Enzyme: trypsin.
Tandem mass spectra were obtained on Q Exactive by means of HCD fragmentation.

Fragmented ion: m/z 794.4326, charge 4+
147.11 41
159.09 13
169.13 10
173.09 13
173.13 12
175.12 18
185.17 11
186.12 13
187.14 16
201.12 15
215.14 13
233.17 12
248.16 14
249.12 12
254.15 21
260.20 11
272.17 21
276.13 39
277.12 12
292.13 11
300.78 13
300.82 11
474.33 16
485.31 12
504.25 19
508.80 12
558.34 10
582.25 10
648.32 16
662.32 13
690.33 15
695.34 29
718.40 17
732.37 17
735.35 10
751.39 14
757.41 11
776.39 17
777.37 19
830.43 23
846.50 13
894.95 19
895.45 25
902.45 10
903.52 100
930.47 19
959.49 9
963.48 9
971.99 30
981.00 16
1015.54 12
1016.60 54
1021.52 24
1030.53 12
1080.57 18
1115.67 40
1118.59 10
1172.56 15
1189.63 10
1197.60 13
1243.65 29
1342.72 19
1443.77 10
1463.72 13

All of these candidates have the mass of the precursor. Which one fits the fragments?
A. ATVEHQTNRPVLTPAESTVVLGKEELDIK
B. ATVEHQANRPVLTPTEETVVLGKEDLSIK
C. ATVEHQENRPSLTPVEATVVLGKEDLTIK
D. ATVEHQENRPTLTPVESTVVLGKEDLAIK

Answer: C
The number of matched b and y ions is 3 for A, 4 for B, 18 for C and 3 for D.

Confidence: 99%
Interpreted peaks:
y1: 147.11
y2: 260.20
y4: 474.33
y6: 718.40
y7: 846.50
y8: 903.52
y9: 1016.60
y9 2+: 508.80
y10: 1115.67
y10 2+: 558.34
b2: 173.09
b13: 1463.72
b13 2+: 732.37
b15 2+: 830.43
b16 2+: 894.95
b17 2+: 930.47
b18 2+: 981.00
b19 2+: 1030.53
y26-NH3 2+: 1443.77
b3-H2O: 254.15
b6-H2O: 648.32
b18-H2O 2+: 971.99
b19-H2O 2+: 1021.52
internal-TV-CO: 173.13
internal-GK: 186.12
internal-LT-CO: 187.14
internal-TV: 201.12
internal-LT: 215.14
b16 2+ M+1: 895.45